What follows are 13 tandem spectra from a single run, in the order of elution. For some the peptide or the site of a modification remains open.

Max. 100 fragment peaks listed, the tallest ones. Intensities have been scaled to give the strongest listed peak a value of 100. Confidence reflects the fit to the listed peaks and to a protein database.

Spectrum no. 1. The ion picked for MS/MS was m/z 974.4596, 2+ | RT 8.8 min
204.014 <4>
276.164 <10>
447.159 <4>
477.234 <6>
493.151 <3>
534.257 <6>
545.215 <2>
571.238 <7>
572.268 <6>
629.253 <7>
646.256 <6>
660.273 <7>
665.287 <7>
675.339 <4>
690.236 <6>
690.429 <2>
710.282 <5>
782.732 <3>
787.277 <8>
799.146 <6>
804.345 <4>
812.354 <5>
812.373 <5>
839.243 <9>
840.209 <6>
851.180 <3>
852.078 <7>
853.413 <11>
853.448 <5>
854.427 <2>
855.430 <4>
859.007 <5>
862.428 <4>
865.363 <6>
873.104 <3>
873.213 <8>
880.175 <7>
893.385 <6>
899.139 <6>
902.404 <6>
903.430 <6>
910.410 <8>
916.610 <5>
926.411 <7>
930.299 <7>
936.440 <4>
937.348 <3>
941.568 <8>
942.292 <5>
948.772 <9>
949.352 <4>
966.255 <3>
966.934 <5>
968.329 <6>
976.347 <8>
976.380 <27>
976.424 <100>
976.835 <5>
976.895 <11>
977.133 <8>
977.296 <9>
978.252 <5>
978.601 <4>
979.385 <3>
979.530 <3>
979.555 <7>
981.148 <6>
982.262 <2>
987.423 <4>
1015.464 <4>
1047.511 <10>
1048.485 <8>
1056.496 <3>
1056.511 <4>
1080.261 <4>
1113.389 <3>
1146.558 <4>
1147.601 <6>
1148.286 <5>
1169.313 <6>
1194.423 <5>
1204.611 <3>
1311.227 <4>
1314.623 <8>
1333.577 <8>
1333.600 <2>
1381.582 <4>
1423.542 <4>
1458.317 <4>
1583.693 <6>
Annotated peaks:
* 276.16 = y2 +TR
* 477.23 = y4 +SN
* 534.26 = y5 +G
* 862.43 = y8 +QVT
* 1047.51 = y11 +GGA
* 1146.56 = y12 +V
* 910.41 = y19(2+)
* 646.26 = b6
* 1015.46 = b11
* 629.25 = b6-NH3
Leading candidate: KEDGSEVGVGGAQVTGSNTR [strong, 90%]
Modifications: none
Precursor mass error: -12.7 ppm
Share of listed intensity explained: 11%
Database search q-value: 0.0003

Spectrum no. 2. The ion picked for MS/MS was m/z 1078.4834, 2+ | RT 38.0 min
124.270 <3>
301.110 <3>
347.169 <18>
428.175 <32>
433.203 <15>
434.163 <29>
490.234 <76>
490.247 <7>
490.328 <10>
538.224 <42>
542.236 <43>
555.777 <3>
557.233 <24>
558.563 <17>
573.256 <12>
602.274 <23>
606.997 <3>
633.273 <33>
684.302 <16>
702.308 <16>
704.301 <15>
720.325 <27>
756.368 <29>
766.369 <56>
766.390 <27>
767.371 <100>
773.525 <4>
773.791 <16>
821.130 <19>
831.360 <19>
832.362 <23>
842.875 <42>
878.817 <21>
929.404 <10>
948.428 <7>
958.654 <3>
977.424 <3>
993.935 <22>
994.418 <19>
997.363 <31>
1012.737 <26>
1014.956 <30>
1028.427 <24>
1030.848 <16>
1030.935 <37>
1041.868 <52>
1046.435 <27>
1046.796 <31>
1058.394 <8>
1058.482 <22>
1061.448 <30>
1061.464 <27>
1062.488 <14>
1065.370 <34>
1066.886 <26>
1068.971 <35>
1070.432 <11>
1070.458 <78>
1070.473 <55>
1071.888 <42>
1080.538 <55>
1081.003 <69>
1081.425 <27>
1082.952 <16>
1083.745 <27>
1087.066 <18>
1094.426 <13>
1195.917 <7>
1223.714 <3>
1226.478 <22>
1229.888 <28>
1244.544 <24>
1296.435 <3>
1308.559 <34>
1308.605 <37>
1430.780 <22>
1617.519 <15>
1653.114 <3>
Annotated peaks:
* 490.23 = y5
* 766.39 = y7 +YL
* 1058.48 = y9 +YE
* 1308.56 = y11 +YS
* 573.26 = b5
* 720.33 = b6 +F
* 428.18 = b4-NH3
* 702.31 = b6-H2O
* 831.36 = b7-NH3
* 994.42 = b8-NH3
Leading candidate: QTNTQFQYSYEYLGNSGR [strong, 90%]
Modifications: none
Precursor mass error: -3.9 ppm
Share of listed intensity explained: 14%
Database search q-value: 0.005

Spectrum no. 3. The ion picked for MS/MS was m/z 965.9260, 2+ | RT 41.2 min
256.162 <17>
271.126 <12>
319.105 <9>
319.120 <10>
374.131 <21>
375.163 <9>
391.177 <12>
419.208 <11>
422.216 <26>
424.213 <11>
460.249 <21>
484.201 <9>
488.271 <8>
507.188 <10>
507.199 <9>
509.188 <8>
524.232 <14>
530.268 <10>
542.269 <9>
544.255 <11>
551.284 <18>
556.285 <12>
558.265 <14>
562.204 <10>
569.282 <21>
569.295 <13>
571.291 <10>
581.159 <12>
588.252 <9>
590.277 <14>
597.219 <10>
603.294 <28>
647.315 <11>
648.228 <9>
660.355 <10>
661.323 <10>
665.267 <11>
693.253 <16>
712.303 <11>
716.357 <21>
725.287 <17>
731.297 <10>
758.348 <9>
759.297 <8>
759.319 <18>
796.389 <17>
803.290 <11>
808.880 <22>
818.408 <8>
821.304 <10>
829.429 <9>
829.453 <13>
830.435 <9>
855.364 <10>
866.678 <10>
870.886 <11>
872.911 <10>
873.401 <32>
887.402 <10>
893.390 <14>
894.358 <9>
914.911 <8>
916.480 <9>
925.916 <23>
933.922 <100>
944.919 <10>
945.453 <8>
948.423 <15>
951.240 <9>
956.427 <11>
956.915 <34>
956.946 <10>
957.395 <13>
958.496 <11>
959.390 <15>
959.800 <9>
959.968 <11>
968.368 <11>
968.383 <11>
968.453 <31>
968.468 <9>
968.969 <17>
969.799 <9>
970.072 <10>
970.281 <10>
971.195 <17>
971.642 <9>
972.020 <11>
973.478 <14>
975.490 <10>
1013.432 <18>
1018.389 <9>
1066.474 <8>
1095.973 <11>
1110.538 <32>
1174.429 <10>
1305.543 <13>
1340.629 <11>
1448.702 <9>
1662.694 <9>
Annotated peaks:
* 422.22 = y4
* 569.30 = y5 +F
* 716.36 = y6 +F
* 829.45 = y7 +L
* 916.48 = y8 +S
* 973.48 = y9 +G
* 1110.54 = y10 +H
* 872.91 = y15(2+)
* 693.25 = b6
* 821.30 = b7 +Q
* 551.28 = y5-H2O
* 1448.70 = y13-H2O
* 803.29 = b7-H2O
* 956.95 = precursor-H2O(2+)
Leading candidate: GEMM[Oxidation]DLQHGSLFFSTSK [weak, 45%] / GEM[Oxidation]MDLQHGSLFFSTSK [weak, 40%]

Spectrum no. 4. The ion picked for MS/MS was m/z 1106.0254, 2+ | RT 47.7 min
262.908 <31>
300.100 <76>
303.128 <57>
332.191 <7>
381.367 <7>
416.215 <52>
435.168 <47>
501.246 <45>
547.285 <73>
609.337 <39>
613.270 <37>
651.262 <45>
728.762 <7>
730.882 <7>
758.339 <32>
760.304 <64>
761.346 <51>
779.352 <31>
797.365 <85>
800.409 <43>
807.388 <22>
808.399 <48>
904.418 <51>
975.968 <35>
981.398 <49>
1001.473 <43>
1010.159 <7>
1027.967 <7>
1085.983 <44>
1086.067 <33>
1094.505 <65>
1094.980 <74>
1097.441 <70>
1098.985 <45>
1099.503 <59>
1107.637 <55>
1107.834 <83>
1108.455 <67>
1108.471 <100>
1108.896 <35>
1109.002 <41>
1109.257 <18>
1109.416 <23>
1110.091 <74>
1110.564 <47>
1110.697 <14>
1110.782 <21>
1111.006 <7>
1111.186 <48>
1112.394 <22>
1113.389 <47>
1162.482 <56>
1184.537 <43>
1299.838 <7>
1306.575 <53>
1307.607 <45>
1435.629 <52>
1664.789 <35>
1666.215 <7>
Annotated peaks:
* 332.19 = y3 +QGK
* 547.29 = y5 +NT
* 797.37 = y7 +SY
* 1307.61 = y11
* 807.39 = b7
* 1664.79 = b14
* 416.22 = y4-NH3
* 779.35 = y7-H2O
Leading candidate: AYTDLSRPYSLFSYNTQGK [strong, 90%]
Modifications: none
Precursor mass error: -12.7 ppm
Share of listed intensity explained: 14%
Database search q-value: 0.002

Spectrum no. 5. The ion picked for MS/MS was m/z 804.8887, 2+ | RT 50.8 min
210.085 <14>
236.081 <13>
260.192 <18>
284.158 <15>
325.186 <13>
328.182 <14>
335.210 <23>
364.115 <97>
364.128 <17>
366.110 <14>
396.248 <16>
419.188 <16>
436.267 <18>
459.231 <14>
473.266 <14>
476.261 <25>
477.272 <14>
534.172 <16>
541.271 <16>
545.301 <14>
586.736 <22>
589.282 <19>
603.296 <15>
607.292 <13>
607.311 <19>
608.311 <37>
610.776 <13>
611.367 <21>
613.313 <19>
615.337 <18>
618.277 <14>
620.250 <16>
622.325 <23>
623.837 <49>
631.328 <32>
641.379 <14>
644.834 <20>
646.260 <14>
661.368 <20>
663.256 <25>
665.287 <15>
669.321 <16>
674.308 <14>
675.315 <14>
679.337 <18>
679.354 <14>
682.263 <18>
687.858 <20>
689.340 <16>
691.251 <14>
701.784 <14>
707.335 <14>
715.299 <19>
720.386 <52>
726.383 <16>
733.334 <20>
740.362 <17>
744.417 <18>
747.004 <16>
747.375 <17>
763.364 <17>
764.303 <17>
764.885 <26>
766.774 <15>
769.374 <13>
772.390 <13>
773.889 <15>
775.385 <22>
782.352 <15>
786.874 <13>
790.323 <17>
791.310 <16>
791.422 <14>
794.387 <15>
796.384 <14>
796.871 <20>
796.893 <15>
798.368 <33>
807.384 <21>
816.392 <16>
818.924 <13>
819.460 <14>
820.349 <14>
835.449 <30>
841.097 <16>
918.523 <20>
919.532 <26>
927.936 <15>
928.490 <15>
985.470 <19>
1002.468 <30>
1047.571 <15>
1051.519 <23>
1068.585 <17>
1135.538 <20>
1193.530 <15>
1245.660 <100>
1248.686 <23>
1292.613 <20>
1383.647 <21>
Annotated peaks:
* 476.26 = y4
* 607.31 = y5 +M
* 720.39 = y6 +I
* 819.46 = y7 +V
* 918.52 = y8 +V
* 1047.57 = y9 +E
* 1245.66 = y11 +PT
* 687.86 = y12(2+) +E
* 364.12 = b3 +M[Oxidation]SE
* 691.25 = b6 +PTE
* 790.32 = b7 +V
* 1002.47 = b9 +VI
* 679.35 = y12-NH3(2+)
* 663.26 = a6
* 796.38 = precursor-NH3(2+)
* 328.18 = internal EVV
* 796.89 = precursor-NH3(2+) 13C
Leading candidate: M[Oxidation]SEPTEVVIMDITK [very strong, 99%]
Modifications: oxidation on M1
Precursor mass error: -9.8 ppm
Share of listed intensity explained: 25%
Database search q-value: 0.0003

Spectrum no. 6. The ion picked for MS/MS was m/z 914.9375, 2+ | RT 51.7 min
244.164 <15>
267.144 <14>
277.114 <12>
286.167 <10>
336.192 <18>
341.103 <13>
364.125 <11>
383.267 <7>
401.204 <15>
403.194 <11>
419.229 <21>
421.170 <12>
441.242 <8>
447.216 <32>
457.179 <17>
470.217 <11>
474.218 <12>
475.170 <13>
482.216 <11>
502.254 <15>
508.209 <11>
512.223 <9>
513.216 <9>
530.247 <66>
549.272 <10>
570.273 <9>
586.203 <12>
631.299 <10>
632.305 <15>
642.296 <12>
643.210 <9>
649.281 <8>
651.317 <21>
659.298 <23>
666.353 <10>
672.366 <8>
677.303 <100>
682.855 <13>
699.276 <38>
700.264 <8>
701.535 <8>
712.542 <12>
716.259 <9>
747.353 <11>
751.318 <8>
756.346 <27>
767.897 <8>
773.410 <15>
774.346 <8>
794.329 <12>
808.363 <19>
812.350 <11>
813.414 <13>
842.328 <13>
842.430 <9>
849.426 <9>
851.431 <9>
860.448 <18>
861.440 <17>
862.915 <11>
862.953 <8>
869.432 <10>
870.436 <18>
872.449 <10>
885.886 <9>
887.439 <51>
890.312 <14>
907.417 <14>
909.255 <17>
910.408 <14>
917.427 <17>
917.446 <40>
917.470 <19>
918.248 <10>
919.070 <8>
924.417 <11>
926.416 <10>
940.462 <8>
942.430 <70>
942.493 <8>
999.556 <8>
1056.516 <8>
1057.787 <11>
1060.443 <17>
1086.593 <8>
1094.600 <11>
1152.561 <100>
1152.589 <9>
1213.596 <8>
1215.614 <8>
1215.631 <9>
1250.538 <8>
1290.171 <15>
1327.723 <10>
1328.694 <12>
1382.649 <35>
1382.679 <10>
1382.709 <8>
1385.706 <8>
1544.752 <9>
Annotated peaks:
* 244.16 = y2 +PK
* 942.43 = y8
* 1152.59 = y10 +PI
* 1382.68 = y12 +TE
* 756.35 = y13(2+) +E
* 447.22 = b4
* 677.30 = b6 +TE
* 774.35 = b7 +P
* 887.44 = b8 +I
* 470.22 = y4-H2O
* 924.42 = y8-H2O
* 632.31 = y11-H2O(2+)
* 747.35 = y13-H2O(2+)
* 530.25 = b5-H2O
* 659.30 = b6-H2O
* 869.43 = b8-H2O
* 699.28 = internal PEDIED
Leading candidate: FGIETEPIPEDIEDPK [strong, 90%]
Modifications: none
Precursor mass error: -9.5 ppm
Share of listed intensity explained: 31%
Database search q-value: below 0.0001

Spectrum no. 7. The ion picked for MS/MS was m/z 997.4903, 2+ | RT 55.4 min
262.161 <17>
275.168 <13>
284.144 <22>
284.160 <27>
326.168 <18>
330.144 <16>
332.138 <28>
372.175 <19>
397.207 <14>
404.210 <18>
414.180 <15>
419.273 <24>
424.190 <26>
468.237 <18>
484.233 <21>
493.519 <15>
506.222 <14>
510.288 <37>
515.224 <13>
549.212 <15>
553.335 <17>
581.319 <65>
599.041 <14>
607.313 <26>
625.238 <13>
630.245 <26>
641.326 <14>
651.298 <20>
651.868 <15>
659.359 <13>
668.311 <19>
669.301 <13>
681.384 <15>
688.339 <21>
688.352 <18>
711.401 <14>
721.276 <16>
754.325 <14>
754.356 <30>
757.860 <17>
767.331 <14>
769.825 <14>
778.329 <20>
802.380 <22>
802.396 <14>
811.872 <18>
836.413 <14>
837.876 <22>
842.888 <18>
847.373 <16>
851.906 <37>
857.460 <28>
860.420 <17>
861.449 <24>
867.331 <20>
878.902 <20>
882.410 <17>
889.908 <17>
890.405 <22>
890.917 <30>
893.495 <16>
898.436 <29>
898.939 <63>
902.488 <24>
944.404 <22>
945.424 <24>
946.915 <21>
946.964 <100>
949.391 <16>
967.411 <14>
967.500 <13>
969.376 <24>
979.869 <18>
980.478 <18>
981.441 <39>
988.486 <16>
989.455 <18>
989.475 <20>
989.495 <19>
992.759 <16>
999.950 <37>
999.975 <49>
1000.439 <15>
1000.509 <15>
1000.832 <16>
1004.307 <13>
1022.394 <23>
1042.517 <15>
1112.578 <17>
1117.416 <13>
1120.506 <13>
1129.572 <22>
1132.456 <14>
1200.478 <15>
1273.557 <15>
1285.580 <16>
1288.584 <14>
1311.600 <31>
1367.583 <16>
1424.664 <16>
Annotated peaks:
* 754.36 = y6
* 882.41 = y7 +Q
* 1285.58 = y10 +FQQ
* 898.44 = y15(2+)
* 946.96 = y16(2+) +P
* 397.21 = b4
* 510.29 = b5 +L
* 581.32 = b6 +A
* 1112.58 = b10
* 1120.51 = y9-H2O
* 988.49 = precursor-H2O(2+)
Leading candidate: TPPTLAQFQQQIDSYEK [strong, 90%]
Modifications: none
Precursor mass error: -6.6 ppm
Share of listed intensity explained: 17%
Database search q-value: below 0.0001

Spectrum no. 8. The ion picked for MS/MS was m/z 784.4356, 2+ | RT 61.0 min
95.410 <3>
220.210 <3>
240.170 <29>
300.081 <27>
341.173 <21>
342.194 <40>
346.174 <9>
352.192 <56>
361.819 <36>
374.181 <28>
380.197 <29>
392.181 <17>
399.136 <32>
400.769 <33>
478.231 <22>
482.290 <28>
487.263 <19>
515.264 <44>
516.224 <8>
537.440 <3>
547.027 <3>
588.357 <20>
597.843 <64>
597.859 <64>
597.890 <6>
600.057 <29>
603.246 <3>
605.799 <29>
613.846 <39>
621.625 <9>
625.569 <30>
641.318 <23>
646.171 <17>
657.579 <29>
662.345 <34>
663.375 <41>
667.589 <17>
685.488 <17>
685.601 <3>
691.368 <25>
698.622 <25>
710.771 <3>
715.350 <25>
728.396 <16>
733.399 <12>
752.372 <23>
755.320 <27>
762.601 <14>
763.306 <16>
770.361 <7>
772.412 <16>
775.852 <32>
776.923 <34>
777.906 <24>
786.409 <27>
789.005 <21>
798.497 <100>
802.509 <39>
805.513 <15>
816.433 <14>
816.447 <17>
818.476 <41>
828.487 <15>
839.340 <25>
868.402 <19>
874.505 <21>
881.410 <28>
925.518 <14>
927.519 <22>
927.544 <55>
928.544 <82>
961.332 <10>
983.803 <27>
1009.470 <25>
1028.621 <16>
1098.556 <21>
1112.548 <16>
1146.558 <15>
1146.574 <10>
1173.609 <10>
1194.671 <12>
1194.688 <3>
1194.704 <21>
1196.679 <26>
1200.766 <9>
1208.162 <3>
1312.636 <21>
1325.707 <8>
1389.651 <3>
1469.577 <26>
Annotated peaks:
* 588.36 = y5
* 798.50 = y7 +PL
* 927.54 = y8 +E
* 1194.70 = y11 +PAV
* 597.86 = y11(2+)
* 374.18 = b3 +LME
* 641.32 = b6 +PAV
* 770.36 = b7 +E
* 752.37 = b7-H2O
* 346.17 = a3
Leading candidate: LMEPAVEPLTQVLK [weak, 60%]

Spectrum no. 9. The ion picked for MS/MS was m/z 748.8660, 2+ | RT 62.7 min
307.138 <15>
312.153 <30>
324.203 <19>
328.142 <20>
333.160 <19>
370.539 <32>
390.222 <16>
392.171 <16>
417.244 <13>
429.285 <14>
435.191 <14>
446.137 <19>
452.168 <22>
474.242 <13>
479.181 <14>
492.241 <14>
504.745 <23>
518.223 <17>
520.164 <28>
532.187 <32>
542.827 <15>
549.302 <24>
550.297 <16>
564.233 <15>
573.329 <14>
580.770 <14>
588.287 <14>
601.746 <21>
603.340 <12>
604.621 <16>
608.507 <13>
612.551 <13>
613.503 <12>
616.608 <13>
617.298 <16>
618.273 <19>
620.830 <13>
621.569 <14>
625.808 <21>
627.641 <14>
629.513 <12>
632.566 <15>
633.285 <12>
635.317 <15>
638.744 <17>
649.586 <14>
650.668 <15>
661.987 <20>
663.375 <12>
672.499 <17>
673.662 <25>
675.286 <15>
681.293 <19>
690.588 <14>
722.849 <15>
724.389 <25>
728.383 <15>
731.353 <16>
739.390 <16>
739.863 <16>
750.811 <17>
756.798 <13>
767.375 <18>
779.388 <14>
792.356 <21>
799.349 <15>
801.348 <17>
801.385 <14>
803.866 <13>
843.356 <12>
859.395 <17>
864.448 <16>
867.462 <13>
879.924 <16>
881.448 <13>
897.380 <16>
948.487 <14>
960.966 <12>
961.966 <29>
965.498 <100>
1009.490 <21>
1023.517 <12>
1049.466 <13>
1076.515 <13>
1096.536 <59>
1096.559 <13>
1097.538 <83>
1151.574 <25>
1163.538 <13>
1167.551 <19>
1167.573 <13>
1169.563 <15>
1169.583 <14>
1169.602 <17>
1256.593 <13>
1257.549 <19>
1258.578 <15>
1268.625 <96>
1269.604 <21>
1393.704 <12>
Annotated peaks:
* 550.30 = y4
* 663.38 = y5 +L
* 864.45 = y7 +NS
* 965.50 = y8 +T
* 1096.54 = y9 +M
* 1167.57 = y10 +A
* 1268.63 = y11 +T
* 633.29 = b6
* 474.24 = y8-H2O(2+)
* 625.81 = y11-H2O(2+)
* 312.15 = b3-H2O
* 739.86 = precursor-H2O(2+)
Leading candidate: DITAMTNSLFIDR [very strong, 99%]
Modifications: none
Precursor mass error: -11.1 ppm
Share of listed intensity explained: 21%
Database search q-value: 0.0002

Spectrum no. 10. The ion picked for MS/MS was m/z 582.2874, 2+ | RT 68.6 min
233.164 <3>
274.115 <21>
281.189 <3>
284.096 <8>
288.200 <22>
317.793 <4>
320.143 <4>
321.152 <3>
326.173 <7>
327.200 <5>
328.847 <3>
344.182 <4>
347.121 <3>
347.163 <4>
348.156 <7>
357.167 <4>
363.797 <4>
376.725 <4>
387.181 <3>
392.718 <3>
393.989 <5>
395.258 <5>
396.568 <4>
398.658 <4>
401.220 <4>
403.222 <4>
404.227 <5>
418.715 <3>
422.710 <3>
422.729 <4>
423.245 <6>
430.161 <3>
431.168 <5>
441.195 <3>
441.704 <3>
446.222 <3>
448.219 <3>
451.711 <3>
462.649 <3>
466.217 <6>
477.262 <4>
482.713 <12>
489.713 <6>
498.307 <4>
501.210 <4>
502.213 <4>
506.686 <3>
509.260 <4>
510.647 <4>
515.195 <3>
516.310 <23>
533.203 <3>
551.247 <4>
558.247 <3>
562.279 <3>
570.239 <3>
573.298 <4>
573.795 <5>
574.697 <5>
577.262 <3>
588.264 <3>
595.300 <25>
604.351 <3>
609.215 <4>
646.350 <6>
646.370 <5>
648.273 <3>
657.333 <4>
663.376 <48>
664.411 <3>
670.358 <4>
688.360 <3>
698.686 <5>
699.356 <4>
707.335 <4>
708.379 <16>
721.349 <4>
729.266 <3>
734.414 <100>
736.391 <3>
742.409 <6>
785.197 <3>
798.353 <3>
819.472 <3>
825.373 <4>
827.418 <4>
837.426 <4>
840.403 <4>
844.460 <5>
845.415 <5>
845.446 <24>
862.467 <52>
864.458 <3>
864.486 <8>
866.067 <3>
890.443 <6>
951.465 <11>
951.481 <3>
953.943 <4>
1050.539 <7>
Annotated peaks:
* 288.20 = y2 +LR
* 403.22 = y3 +D
* 516.31 = y4 +L
* 663.38 = y5 +F
* 734.41 = y6 +A
* 862.47 = y7 +Q
* 501.21 = b4
* 648.27 = b5 +F
* 646.35 = y5-NH3
* 844.46 = y7-H2O
* 845.45 = y7-NH3
* 422.73 = y7-H2O(2+)
* 284.10 = b2-H2O
* 274.12 = a2
Leading candidate: DWQAFLDLR [very strong, 99%]
Modifications: none
Precursor mass error: -14.5 ppm
Share of listed intensity explained: 45%
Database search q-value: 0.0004

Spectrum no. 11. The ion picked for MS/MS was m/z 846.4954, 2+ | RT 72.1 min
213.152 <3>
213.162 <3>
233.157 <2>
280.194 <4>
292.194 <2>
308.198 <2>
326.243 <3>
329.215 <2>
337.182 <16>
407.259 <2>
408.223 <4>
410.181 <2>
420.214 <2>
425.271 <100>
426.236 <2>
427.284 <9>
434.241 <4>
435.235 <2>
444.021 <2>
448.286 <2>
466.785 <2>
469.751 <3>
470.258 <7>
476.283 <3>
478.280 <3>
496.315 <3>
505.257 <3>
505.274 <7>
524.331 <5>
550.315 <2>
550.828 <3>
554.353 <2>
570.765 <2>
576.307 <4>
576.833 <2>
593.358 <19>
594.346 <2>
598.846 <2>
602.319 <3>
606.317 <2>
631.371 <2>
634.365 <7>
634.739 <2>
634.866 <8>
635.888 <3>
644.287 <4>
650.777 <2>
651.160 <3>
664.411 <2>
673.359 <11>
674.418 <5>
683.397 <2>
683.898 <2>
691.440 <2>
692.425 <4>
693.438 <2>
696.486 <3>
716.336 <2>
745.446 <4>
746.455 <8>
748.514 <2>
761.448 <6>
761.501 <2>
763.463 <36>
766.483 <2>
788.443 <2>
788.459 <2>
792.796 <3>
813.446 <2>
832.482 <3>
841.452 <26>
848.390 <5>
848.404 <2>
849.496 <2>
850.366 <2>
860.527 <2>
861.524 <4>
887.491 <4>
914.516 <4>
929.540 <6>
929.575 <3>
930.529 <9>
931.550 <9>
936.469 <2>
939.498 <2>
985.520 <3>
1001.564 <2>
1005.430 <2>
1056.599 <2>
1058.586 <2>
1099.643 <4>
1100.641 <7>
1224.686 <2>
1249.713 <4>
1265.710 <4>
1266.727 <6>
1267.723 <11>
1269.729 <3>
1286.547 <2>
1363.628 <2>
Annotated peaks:
* 425.27 = y4
* 496.32 = y5 +A
* 593.36 = y6 +P
* 761.45 = y8 +PA
* 832.48 = y9 +A
* 929.54 = y10 +P
* 1265.71 = y14
* 213.16 = b2 +LV
* 326.24 = b3 +L
* 427.28 = b4 +T
* 524.33 = b5 +P
* 692.43 = b7 +PA
* 763.46 = b8 +A
* 860.53 = b9 +P
* 931.55 = b10 +A
* 1099.64 = b12 +PA
* 1267.72 = b14 +PA
* 407.26 = y4-H2O
* 674.42 = b7-H2O
* 745.45 = b8-H2O
* 1249.71 = b14-H2O
* 337.18 = internal PPAA
* 408.22 = internal PAAPA
* 476.28 = internal PAPPL
* 505.27 = internal PPAAPA
Leading candidate: LVLTPPAAPAPAPAPPLV [very strong, 99%]
Modifications: none
Precursor mass error: -15.3 ppm
Share of listed intensity explained: 52%
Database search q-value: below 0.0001

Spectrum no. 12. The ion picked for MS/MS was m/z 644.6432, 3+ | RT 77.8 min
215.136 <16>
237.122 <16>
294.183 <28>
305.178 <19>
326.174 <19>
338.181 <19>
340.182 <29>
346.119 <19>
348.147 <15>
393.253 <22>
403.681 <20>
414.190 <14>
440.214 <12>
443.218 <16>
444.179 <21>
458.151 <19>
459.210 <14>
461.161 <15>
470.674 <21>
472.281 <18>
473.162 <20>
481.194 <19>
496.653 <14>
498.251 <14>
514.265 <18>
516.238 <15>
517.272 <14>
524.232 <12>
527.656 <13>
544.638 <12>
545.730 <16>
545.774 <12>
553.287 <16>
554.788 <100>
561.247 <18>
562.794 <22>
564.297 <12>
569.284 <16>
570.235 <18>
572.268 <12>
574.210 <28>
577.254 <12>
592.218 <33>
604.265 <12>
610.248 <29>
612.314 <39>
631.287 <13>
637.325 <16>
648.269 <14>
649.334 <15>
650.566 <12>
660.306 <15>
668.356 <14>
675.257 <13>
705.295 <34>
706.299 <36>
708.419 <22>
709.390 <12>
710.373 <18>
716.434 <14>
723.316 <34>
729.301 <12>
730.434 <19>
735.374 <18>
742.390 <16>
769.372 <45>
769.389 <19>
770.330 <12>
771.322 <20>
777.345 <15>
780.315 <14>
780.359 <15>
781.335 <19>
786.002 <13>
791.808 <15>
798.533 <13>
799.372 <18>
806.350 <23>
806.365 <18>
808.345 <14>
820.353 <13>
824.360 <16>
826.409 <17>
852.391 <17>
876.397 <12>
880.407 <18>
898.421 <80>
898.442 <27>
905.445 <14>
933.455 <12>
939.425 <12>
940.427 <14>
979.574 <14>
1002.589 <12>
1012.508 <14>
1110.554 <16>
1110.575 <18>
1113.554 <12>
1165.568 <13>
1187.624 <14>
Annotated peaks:
* 294.18 = y2 +FK
* 393.25 = y3 +V
* 769.39 = y7
* 898.44 = y8 +E
* 554.79 = y10(2+) +PI
* 481.19 = b4
* 723.32 = b6 +EL
* 824.36 = b7 +T
* 880.41 = y8-H2O
* 545.77 = y10-H2O(2+)
* 592.22 = b5-H2O
* 705.30 = b6-H2O
* 806.35 = b7-H2O
* 237.12 = a2
* 459.21 = internal TDEL
Leading candidate: TYTDELTPIESAMSVFK [strong, 90%]
Modifications: none
Precursor mass error: -8.1 ppm
Share of listed intensity explained: 22%
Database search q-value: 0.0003

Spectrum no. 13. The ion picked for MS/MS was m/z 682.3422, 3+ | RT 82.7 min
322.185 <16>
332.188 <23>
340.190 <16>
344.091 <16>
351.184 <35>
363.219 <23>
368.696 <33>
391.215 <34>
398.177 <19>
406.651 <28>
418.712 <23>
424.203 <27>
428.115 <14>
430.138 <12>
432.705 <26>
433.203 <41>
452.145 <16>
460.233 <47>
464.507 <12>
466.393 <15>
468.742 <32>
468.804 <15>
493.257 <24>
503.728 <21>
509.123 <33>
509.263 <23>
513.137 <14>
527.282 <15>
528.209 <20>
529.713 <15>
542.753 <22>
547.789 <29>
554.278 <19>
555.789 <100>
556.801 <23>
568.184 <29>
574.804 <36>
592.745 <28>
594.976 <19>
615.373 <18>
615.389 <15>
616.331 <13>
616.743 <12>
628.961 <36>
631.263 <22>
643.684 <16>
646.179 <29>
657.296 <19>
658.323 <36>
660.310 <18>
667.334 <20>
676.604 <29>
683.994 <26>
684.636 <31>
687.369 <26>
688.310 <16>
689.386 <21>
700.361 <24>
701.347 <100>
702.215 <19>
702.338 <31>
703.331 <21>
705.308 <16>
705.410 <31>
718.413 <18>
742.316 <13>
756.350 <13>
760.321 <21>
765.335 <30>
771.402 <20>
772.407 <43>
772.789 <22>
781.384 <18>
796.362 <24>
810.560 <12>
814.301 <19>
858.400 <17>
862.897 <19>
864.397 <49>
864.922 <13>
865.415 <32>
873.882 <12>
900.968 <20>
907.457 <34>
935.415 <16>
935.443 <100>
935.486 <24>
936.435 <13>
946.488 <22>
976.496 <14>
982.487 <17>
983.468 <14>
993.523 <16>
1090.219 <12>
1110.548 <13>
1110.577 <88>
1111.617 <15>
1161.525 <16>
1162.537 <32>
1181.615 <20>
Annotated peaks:
* 332.19 = y3 +ANK
* 658.32 = y5 +YY
* 771.40 = y6 +L
* 1110.58 = y9 +PEL
* 555.79 = y9(2+)
* 1181.62 = y10 +A
* 391.22 = b3 +RHP
* 554.28 = b4 +Y
* 701.35 = b5 +F
* 351.18 = b5(2+)
* 864.40 = b6 +Y
* 432.71 = b6(2+)
* 935.44 = b7 +A
* 1161.53 = b9 +PE
* 936.44 = y15-NH3(2+)
* 424.20 = b6-NH3(2+)
* 363.22 = a3
* 398.18 = internal HPY
* 616.33 = internal PELLY
Leading candidate: RHPYFYAPELLYYANK [very strong, 99%]
Modifications: none
Precursor mass error: -7.8 ppm
Share of listed intensity explained: 30%
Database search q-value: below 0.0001

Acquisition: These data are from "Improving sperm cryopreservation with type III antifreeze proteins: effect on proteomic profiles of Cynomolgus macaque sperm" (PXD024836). Digestion protease: trypsin. For these measurements the instrument was timsTOF Pro.